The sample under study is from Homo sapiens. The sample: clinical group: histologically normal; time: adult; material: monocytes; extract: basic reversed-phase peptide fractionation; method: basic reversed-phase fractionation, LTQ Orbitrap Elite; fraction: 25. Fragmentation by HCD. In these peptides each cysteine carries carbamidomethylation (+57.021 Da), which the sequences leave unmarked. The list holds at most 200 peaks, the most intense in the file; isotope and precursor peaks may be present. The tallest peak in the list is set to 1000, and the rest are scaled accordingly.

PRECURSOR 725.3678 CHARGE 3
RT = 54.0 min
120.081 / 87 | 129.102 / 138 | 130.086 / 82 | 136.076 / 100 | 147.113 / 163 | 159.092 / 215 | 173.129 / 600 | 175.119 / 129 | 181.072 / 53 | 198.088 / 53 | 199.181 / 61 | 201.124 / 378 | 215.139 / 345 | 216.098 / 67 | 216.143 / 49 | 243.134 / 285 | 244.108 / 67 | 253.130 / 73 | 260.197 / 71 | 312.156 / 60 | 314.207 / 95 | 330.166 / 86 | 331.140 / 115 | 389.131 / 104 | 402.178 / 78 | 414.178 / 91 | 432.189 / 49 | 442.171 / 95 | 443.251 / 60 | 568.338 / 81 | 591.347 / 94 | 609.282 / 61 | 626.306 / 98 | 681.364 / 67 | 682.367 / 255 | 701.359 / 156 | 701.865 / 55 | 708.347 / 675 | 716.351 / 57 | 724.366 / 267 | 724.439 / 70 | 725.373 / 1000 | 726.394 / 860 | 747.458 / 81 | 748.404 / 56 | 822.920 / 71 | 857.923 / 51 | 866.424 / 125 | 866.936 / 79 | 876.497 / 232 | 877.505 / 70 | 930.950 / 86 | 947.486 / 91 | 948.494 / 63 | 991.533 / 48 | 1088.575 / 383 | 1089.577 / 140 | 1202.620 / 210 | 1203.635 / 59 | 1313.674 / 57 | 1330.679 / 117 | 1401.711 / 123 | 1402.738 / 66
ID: SLIESGWAQNPDERPSFLK
Conf.: confident, 99%
Calculated monoisotopic mass: 2173.0804 Da
Precursor error: +0.5 ppm
Taxon: Homo sapiens
Neutral mass: 2173.082 Da
Peak assignments: 120.081 (Imm-F) | 129.102 (y1-H2O) | 130.086 (y1-NH3) | 147.113 (y1) | 159.092 (Imm-W) | 173.129 (a2) | 201.124 (b2) | 215.139 (int. IE-CO) | 216.143 (int. IE-CO isotope) | 243.134 (int. IE) | 244.108 (int. GW) | 260.197 (y2) | 312.156 (int. IES-H2O) | 314.207 (b3) | 330.166 (int. IES) | 331.140 (int. SGW) | 402.178 (int. SGWA) | 443.251 (b4) | 591.347 (y5) | 701.359 (y12++) | 701.865 (y12++ isotope) | 725.373 (precursor+++) | 747.458 (y6) | 822.920 (y14++) | 857.923 (y15-NH3++) | 866.424 (y15++) | 876.497 (y7) | 877.505 (y7 isotope) | 930.950 (y16++) | 991.533 (y8) | 1088.575 (y9) | 1089.577 (y9 isotope) | 1202.620 (y10) | 1330.679 (y11) | 1401.711 (y12)